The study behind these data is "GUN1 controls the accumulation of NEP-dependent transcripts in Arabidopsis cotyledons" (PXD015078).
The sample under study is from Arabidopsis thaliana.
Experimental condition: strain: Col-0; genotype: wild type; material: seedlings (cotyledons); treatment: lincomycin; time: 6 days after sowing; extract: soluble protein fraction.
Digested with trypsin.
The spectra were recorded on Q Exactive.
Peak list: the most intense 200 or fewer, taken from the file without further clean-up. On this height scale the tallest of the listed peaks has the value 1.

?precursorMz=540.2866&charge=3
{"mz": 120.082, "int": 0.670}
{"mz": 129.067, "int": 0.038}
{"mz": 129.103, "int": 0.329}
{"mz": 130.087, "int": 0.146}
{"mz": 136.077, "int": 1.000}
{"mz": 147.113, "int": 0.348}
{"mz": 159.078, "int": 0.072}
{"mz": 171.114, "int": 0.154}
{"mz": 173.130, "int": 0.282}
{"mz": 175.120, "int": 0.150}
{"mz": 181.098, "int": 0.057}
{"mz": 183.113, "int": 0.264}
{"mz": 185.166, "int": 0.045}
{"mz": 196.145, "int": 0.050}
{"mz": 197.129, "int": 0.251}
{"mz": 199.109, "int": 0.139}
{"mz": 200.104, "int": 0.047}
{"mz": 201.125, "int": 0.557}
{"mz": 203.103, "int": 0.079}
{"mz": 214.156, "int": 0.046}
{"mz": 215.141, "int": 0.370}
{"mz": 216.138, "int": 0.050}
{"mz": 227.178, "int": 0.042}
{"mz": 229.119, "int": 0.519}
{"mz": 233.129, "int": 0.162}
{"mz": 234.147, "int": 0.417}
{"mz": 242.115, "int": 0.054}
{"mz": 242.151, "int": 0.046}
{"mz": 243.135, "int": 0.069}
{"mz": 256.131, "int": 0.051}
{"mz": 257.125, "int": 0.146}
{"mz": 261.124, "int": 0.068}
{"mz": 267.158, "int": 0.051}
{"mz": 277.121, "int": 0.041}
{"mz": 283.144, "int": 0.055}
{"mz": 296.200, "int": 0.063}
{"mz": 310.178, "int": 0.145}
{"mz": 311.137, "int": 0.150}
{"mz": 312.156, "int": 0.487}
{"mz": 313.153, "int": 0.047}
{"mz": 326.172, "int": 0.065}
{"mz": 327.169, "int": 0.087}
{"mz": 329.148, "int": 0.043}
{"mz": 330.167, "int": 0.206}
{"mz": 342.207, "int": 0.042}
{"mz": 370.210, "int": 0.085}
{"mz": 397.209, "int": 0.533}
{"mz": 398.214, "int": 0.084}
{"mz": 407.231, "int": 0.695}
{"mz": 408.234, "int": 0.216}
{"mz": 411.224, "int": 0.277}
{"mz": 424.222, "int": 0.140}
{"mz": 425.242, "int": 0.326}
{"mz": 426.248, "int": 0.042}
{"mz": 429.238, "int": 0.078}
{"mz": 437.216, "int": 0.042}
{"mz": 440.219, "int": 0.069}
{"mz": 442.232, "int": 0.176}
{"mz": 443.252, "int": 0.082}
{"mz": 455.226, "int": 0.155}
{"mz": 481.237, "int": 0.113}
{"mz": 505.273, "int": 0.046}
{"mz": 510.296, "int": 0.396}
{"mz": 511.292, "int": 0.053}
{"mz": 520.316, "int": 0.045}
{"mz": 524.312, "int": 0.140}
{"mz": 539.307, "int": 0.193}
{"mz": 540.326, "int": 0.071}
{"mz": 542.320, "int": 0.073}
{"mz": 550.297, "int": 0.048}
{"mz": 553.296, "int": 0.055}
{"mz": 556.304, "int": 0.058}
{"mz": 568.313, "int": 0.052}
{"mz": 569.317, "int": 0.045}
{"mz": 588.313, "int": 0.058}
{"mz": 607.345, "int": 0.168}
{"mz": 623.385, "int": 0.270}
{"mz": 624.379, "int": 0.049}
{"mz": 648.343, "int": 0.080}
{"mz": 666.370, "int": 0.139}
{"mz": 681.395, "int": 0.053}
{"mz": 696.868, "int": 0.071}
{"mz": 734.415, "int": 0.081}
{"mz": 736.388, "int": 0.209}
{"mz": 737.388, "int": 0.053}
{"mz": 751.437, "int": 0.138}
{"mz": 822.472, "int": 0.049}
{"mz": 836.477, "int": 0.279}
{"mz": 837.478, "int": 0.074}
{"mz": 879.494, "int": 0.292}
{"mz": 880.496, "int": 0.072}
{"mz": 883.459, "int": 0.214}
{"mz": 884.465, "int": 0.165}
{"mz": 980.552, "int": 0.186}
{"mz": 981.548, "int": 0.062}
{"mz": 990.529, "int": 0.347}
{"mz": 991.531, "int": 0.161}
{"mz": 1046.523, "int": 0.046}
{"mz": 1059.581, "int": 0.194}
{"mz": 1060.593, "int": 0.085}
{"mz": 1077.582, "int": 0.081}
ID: ISATSIYFESLPYK
Confidence: 99%
Formula: C77H115N15O23
Mass error: +5.5 ppm
Cleavages seen: 9 of 13
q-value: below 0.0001
Neutral mass: 1617.838 Da
Stretches of unproven order: I1-S2, A3-I6
Explained peaks:
ion	m/z
Imm-F	120.082
y1-H2O	129.103
y1-NH3	130.087
Imm-Y	136.077
y1	147.113
a2	173.130
b2-H2O	183.113
b2	201.125
y2	310.178
int. ESL-H2O	312.156
int. ESL	330.167
y3	407.231
y3 isotope	408.234
int. IYF	424.222
y7^2	442.232
y4	520.316
y5	607.345
b7	736.388
b7 isotope	737.388
b8	883.459
b8 isotope	884.465
y8	1046.523